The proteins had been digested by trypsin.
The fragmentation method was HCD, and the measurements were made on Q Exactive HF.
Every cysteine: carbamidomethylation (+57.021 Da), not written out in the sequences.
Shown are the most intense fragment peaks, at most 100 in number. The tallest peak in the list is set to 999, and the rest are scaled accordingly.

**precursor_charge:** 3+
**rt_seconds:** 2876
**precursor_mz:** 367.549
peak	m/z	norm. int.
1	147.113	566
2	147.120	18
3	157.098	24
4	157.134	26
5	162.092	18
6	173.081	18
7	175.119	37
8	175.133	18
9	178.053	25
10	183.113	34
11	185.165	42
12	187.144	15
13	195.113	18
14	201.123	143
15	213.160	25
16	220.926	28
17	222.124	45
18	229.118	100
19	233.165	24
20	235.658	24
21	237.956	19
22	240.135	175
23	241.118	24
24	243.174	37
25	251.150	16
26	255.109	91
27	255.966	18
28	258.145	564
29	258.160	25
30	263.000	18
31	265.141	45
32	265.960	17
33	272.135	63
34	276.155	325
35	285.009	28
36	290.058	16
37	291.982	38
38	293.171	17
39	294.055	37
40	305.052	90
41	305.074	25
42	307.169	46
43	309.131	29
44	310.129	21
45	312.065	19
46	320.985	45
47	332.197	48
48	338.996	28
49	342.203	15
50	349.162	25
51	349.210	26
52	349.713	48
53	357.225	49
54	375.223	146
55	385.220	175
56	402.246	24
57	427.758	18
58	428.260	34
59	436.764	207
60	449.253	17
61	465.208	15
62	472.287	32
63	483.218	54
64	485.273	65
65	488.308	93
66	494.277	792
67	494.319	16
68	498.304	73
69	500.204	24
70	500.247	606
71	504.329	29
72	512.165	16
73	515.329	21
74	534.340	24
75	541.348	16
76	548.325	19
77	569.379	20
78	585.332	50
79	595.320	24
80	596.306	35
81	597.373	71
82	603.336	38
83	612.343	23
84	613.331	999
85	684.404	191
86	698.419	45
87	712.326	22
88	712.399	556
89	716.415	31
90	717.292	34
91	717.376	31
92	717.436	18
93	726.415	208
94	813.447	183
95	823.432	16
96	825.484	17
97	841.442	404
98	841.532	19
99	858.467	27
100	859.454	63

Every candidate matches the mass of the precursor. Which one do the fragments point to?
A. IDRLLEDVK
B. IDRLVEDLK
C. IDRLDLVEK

Option C: IDRLDLVEK. Match counts for b and y ions: 8 for A, 12 for B and 15 for C.

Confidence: 0.99
Peaks accounted for: y1 147.11 | int. LV-CO 185.17 | a2 201.12 | int. LV 213.16 | b2 229.12 | y2-H2O 258.15 | int. DR 272.14 | y2 276.16 | b5^2 307.17 | int. LDL 342.20 | a3 357.23 | y3 375.22 | b3 385.22 | y7-H2O^2 427.76 | y7^2 436.76 | y8-H2O^2 485.27 | y4 488.31 | y8^2 494.28 | b4 498.30 | int. DRLD 500.25 | a5 585.33 | b5-H2O 595.32 | b5-NH3 596.31 | y5 603.34 | b5 613.33 | a6 698.42 | y6 716.42 | b6 726.42 | b7 825.48